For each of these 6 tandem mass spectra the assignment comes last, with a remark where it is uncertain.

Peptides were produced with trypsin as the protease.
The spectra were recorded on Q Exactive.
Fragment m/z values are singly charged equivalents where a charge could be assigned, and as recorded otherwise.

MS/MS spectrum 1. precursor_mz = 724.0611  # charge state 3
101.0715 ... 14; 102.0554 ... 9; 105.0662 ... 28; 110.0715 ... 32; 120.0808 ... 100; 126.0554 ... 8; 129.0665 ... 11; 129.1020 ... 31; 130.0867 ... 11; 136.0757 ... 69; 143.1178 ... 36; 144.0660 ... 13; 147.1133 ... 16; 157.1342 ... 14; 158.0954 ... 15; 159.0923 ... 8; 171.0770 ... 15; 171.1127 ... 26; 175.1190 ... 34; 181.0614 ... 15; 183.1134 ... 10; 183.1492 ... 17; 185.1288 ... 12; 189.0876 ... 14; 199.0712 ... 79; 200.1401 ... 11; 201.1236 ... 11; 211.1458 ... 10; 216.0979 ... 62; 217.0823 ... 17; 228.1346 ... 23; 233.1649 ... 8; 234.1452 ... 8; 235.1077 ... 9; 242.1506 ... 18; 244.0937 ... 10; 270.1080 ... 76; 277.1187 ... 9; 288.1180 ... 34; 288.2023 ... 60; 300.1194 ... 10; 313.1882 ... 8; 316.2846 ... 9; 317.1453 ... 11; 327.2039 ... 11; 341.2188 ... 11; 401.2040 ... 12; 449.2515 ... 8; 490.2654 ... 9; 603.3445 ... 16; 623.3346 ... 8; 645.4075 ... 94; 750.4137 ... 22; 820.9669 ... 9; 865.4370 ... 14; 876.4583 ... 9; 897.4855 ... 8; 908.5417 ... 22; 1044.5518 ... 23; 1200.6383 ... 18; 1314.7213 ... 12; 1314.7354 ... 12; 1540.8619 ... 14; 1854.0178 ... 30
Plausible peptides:
#1 DTALQ(deam)VAGVIGVFHDPLFLR with an M+1 precursor (confidence 85%)
#2 DTALQVAGVIGVFHDPLFLR with an M+2 precursor (confidence 5%)
A deamidated peptide is hard to tell from a heavier isotope of the unmodified one.
Measured neutral mass: 2169.161 Da (M+1 peak)
What each peak is (best match):
175.1190 → y1
288.2023 → y2
645.4075 → y5
897.4855 → y7
449.2515 → y7++
1044.5518 → y8
1200.6383 → y10
1540.8619 → y14
217.0823 → b2
288.1180 → b3
401.2040 → b4
158.0954 → y1-NH3
199.0712 → b2-H2O
270.1080 → b3-H2O
189.0876 → a2
101.0715 → internal AG-CO
129.0665 → internal AG
143.1178 → internal VA-CO
157.1342 → internal AL-CO
171.1127 → internal VA
183.1492 → internal PL-CO
185.1288 → internal AL
211.1458 → internal PL
228.1346 → internal VAG
327.2039 → internal VAGV
341.2188 → internal AGVI
110.0715 → imm. H
120.0808 → imm. F

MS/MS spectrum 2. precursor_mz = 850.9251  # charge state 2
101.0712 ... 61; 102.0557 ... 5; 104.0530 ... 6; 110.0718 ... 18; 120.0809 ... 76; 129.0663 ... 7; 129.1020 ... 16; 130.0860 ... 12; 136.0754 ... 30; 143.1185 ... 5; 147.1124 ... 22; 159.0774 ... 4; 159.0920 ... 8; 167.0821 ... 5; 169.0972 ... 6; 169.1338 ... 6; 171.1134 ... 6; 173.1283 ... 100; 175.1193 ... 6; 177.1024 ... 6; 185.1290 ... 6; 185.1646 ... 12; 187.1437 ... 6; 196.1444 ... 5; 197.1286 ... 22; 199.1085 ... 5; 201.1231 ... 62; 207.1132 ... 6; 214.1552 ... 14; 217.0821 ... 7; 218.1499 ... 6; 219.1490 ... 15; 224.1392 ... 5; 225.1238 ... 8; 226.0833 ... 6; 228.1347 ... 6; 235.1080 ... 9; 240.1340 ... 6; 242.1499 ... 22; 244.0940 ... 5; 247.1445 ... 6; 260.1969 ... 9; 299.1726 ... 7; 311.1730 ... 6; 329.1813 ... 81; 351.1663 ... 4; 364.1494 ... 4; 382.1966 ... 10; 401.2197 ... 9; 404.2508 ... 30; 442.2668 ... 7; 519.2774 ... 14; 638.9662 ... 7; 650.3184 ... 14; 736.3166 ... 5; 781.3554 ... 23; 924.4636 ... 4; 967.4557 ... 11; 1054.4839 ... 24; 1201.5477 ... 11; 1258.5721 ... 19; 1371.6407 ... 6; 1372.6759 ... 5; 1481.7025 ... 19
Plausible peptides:
#1 SIQLGFSSVMMDGSLK with an M+1 precursor (confidence 99%)
Measured neutral mass: 1699.836 Da (M+1 peak)
What each peak is:
147.1124 → y1
260.1969 → y2
404.2508 → y4
519.2774 → y5
650.3184 → y6
781.3554 → y7
967.4557 → y9
1054.4839 → y10
1201.5477 → y11
1258.5721 → y12
1371.6407 → y13
201.1231 → b2
329.1813 → b3
442.2668 → b4
129.1020 → y1-H2O
130.0860 → y1-NH3
1481.7025 → y14-H2O
311.1730 → b3-H2O
173.1283 → a2
143.1185 → internal LG-CO
171.1134 → internal LG
207.1132 → internal FS-CO
214.1552 → internal IQ-CO
235.1080 → internal FS
242.1499 → internal IQ
299.1726 → internal QLG
101.0712 → imm. Q
104.0530 → imm. M
120.0809 → imm. F

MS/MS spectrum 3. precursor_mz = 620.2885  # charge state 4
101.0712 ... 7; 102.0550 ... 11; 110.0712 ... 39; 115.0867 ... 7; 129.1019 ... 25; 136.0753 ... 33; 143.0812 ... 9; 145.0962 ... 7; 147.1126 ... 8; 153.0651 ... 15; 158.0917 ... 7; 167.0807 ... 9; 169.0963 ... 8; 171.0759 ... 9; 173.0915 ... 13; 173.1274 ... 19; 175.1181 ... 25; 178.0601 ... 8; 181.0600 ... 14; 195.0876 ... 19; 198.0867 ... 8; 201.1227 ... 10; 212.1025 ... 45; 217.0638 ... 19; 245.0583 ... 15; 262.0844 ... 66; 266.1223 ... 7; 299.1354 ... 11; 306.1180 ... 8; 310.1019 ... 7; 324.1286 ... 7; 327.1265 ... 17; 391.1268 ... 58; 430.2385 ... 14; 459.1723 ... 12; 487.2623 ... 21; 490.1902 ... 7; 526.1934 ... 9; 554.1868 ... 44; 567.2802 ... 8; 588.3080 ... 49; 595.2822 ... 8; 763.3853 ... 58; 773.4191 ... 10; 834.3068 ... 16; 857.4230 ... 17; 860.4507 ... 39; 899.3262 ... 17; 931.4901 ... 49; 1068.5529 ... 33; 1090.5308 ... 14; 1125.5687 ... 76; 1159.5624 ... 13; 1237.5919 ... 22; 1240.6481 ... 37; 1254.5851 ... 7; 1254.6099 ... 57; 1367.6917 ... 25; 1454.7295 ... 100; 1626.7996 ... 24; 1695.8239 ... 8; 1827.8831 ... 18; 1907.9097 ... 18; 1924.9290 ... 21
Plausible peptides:
#1 M(ox)NEYPNSTASIEGHASK(cam)TGPSAR (confidence 90%)
Measured neutral mass: 2477.125 Da
What each peak is:
175.1181 → y1
430.2385 → y4
487.2623 → y5
588.3080 → y6
773.4191 → y7
860.4507 → y8
931.4901 → y9
1068.5529 → y10
1125.5687 → y11
1254.6099 → y12
1367.6917 → y13
1454.7295 → y14
763.3853 → y15++
1626.7996 → y16
857.4230 → y17++
1827.8831 → y18
1924.9290 → y19
262.0844 → b2
391.1268 → b3
554.1868 → b4
158.0917 → y1-NH3
1237.5919 → y12-NH3
1695.8239 → y17-H2O
1907.9097 → y19-NH3
198.0867 → b2-CH4SO
245.0583 → b2-NH3
327.1265 → b3-CH4SO
490.1902 → b4-CH4SO
834.3068 → b7-H2O
526.1934 → a4
145.0962 → internal TA-CO
173.0915 → internal TA
173.1274 → internal SI-CO
195.0876 → internal GH
201.1227 → internal SI
212.1025 → internal PN
266.1223 → internal GHA
299.1354 → internal PNS
306.1180 → internal EGH-H2O
324.1286 → internal EGH
102.0550 → imm. E
110.0712 → imm. H
136.0753 → imm. Y

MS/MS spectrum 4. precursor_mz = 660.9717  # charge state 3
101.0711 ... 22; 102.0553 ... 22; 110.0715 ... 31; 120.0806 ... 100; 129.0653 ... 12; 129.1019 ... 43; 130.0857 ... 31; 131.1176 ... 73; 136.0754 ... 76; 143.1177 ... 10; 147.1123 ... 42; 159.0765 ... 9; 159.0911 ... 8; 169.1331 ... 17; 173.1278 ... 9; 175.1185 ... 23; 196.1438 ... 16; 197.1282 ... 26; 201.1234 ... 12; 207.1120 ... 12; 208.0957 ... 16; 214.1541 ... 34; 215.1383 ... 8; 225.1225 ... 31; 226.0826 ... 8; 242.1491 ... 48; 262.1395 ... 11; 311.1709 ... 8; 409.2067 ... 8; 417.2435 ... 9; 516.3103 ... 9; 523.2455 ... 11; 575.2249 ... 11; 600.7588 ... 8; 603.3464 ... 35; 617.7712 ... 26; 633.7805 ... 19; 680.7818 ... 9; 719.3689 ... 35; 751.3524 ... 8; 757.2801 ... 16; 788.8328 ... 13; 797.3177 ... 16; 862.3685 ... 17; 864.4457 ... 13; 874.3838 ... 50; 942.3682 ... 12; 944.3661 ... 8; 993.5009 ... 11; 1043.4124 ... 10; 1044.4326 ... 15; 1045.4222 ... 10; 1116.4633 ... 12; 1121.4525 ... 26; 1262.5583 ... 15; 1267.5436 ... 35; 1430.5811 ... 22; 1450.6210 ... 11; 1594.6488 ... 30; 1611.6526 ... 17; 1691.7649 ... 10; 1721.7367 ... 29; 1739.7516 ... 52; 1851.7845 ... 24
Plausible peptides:
#1 LQYAQDTYGAIPVNFDK and a calcium ion in place of two protons (+37.947 Da), position not fixed by the fragments (confidence 40%)
Measured neutral mass: 1979.893 Da
What each peak is:
147.1123 → y1
262.1395 → y2
409.2067 → y3
523.2455 → y4
719.3689 → y6
1739.7516 → y15
242.1491 → b2
757.2801 → b6
129.1019 → y1-H2O
130.0857 → y1-NH3
680.7818 → y12-NH3++
1721.7367 → y15-H2O
225.1225 → b2-NH3
214.1541 → a2
311.1709 → internal PVN
101.0711 → imm. Q
120.0806 → imm. F
136.0754 → imm. Y

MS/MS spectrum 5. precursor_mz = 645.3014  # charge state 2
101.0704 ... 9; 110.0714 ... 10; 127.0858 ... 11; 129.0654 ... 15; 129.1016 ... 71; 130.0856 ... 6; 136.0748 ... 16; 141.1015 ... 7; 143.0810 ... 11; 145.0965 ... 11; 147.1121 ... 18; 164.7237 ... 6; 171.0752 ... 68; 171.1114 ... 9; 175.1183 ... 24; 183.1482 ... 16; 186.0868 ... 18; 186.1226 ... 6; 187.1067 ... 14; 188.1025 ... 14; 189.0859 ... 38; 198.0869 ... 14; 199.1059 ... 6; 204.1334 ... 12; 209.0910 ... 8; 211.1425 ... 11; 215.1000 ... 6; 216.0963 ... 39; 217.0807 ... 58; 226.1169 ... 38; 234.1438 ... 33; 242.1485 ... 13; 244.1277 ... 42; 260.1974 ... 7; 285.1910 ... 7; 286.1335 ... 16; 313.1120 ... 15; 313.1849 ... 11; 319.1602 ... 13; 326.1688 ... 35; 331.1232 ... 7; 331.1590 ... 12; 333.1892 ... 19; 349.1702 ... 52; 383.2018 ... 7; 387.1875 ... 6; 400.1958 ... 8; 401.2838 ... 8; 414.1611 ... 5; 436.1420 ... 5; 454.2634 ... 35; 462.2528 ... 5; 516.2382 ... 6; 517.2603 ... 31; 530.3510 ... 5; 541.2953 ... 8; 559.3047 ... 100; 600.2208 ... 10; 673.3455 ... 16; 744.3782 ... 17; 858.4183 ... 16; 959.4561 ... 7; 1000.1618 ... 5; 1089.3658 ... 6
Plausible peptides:
#1 TDNTNANPIDKS (confidence 99%)
Measured neutral mass: 1288.588 Da; Termini: one end was not made by the enzyme
What each peak is:
234.1438 → y2
349.1702 → y3
462.2528 → y4
559.3047 → y5
673.3455 → y6
744.3782 → y7
858.4183 → y8
217.0807 → b2
331.1232 → b3
331.1590 → y3-H2O
541.2953 → y5-H2O
313.1120 → b3-H2O
414.1611 → b4-H2O
600.2208 → b6-NH3
189.0859 → a2
326.1688 → internal PID
454.2634 → internal PIDK

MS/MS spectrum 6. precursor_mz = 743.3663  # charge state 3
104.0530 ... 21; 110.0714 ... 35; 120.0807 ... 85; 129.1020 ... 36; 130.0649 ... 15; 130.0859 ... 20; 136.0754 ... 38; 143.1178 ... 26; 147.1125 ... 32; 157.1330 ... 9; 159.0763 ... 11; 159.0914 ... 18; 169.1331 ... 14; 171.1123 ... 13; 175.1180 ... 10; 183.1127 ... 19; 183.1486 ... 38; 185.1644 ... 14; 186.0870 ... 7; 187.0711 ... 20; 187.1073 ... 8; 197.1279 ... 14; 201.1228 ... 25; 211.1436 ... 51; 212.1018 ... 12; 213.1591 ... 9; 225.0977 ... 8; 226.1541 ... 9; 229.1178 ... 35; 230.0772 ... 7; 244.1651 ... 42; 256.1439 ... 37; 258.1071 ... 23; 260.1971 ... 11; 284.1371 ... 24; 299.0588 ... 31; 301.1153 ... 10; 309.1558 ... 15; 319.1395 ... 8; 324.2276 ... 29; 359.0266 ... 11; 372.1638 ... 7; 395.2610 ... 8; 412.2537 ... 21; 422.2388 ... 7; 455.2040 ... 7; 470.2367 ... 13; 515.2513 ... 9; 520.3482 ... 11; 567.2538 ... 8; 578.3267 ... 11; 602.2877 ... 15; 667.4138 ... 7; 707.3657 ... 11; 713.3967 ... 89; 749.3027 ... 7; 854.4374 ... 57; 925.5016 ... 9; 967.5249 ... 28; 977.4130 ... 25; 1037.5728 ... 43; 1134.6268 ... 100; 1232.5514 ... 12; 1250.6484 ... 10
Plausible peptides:
#1 IDMVSHFM(ox)PWIFENGFLK with an M+1 precursor (confidence 65%)
#2 IDM(ox)VSHFMPWIFENGFLK with an M+1 precursor (confidence 20%)
The peaks do not settle the modification site.
Measured neutral mass: 2227.077 Da (M+1 peak)
What each peak is (best match):
147.1125 → y1
260.1971 → y2
578.3267 → y5
707.3657 → y6
854.4374 → y7
967.5249 → y8
1250.6484 → y10
229.1178 → b2
977.4130 → b8
129.1020 → y1-H2O
130.0859 → y1-NH3
201.1228 → a2
301.1153 → internal ENG
319.1395 → internal NGF
372.1638 → internal SHF
455.2040 → internal MVSH
104.0530 → imm. M
110.0714 → imm. H
120.0807 → imm. F
159.0914 → imm. W